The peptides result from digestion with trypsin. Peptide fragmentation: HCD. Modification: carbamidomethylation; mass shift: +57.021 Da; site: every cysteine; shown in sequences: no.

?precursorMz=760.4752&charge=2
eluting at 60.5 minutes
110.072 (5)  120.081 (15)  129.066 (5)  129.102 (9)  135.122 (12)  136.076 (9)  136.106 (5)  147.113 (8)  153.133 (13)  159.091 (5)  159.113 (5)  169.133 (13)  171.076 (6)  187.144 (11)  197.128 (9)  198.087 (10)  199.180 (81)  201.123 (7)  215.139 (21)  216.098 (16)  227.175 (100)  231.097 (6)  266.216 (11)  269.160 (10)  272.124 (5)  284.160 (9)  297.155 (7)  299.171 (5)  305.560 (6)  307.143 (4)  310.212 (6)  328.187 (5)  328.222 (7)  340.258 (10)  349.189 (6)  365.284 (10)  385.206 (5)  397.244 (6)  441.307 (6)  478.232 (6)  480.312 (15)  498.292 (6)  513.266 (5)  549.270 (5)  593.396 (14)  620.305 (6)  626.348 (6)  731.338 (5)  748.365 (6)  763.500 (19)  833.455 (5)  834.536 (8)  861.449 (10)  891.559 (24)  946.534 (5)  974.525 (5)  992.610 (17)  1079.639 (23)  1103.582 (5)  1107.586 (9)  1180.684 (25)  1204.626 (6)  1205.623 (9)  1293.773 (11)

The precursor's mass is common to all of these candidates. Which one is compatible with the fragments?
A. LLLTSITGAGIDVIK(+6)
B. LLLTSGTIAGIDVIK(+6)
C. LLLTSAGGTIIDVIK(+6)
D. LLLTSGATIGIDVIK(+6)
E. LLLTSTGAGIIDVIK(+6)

The answer is E, LLLTSTGAGIIDVIK(+6).

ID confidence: 0.99
Fragment matches: 129.07: internal GA | 135.12: y1-H2O | 136.11: y1-NH3 | 153.13: y1 | 187.14: internal LT-CO | 197.13: internal LT-H2O | 199.18: a2 | 215.14: internal LT | 227.18: b2 | 266.22: y2 | 299.17: internal GAGI | 310.21: internal LLT-H2O | 328.19: internal IDV | 328.22: internal LLT | 340.26: b3 | 365.28: y3 | 441.31: b4 | 480.31: y4 | 593.40: y5 | 763.50: y7 | 834.54: y8 | 891.56: y9 | 992.61: y10 | 1079.64: y11 | 1180.68: y12 | 1293.77: y13